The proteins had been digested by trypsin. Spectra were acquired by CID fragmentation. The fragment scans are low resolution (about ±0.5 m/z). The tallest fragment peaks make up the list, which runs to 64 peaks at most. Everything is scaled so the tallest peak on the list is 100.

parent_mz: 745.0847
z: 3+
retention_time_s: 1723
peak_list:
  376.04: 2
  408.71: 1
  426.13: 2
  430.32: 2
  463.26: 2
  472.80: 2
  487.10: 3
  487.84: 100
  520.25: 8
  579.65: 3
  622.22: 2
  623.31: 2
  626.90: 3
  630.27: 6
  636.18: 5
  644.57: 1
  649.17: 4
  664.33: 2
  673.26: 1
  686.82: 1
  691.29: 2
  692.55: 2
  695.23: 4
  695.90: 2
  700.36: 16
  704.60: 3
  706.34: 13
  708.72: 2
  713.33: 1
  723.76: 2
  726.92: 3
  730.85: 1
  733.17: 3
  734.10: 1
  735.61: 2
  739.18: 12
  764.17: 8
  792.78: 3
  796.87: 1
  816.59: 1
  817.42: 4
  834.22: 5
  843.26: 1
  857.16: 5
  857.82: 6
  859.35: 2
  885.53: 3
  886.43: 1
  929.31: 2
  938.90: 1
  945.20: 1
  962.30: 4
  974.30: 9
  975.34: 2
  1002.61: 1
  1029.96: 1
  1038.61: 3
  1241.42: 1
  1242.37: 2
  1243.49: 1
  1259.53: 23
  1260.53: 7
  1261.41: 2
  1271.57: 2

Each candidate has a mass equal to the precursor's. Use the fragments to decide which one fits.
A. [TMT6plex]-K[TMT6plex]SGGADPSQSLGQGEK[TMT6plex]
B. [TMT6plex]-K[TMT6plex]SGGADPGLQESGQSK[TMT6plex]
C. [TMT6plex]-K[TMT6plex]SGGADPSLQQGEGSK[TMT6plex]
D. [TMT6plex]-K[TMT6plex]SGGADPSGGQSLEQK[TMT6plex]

[TMT6plex]-K[TMT6plex]SGGADPSLQQGEGSK[TMT6plex], option C.

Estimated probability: 99%
Annotated peaks:
487.84,b6 2+
1259.53,y10
700.36,b10 2+
706.34,y5
739.18,parent-H2O 3+
974.30,b6
764.17,b11 2+
520.25,y3
1260.53,y10 iso1
630.27,y10 2+
857.82,b13 2+
636.18,b9 2+
834.22,y6
649.17,y4
962.30,y7
792.78,b12 2+
579.65,b8 2+
929.31,b15 2+
975.34,b6 iso1
1271.57,b9